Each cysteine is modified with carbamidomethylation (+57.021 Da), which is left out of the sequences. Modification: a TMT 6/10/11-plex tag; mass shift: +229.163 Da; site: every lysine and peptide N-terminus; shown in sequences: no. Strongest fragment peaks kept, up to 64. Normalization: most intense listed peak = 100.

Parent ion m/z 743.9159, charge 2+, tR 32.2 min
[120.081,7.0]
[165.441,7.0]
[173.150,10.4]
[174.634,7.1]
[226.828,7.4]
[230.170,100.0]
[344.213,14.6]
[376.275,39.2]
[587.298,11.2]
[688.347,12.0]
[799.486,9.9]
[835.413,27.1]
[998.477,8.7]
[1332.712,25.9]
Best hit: NNETFYIK (high, 99%)
Formula: C63[13C]8H109N13[15N]2O19
Calculated monoisotopic mass: 1485.8233 Da
Precursor mass error: -4.1 ppm
Intensity explained: 80%
Cleavages seen: 6 of 7
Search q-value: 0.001
Protein's organism: Danio rerio
Peak assignments: 120.081 (imm(F)), 230.170 (whole tag), 344.213 (b1+), 376.275 (y1+), 587.298 (b3+), 688.347 (b4+), 799.486 (y4+), 835.413 (b5+), 998.477 (b6+)

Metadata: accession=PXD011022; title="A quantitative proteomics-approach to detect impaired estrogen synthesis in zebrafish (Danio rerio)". The sample comes from Danio rerio. Recorded for this sample: material: testis; time: 21 days exposure. Protease: trypsin. Acquisition instrument: Q Exactive.